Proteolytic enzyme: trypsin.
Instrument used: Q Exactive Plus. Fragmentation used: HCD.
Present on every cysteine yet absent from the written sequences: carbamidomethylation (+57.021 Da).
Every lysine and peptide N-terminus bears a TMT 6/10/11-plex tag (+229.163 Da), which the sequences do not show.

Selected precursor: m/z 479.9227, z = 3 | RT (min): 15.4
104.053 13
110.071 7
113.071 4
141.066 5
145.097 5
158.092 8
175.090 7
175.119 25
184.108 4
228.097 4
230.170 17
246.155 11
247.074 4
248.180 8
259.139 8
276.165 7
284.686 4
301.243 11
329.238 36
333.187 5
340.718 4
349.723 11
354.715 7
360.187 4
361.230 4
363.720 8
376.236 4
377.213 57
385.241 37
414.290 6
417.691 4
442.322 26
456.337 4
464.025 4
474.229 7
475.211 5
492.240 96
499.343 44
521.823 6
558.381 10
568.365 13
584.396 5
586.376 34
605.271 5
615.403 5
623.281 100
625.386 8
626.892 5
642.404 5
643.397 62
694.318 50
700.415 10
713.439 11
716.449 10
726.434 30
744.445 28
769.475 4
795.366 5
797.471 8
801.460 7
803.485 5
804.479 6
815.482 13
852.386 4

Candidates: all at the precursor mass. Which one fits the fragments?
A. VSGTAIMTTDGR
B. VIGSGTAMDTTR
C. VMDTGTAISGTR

Choice B, VIGSGTAMDTTR.

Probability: 0.99
Marked peaks: 175.119 [y1]; 276.165 [y2]; 377.213 [y3]; 492.240 [y4]; 623.281 [y5]; 694.318 [y6]; 795.366 [y7]; 852.386 [y8]; 329.238 [b1]; 442.322 [b2]; 499.343 [b3]; 586.376 [b4]; 643.397 [b5]; 744.445 [b6]; 815.482 [b7]; 158.092 [y1-NH3]; 259.139 [y2-NH3]; 360.187 [y3-NH3]; 474.229 [y4-H2O]; 475.211 [y4-NH3]; 605.271 [y5-H2O]; 417.691 [y8-H2O^2]; 568.365 [b4-H2O]; 625.386 [b5-H2O]; 726.434 [b6-H2O]; 797.471 [b7-H2O]; 301.243 [a1]; 558.381 [a4]; 615.403 [a5]; 716.449 [a6]; 247.074 [internal-MD]; 104.053 [immonium M]; 230.170 [cleaved tag]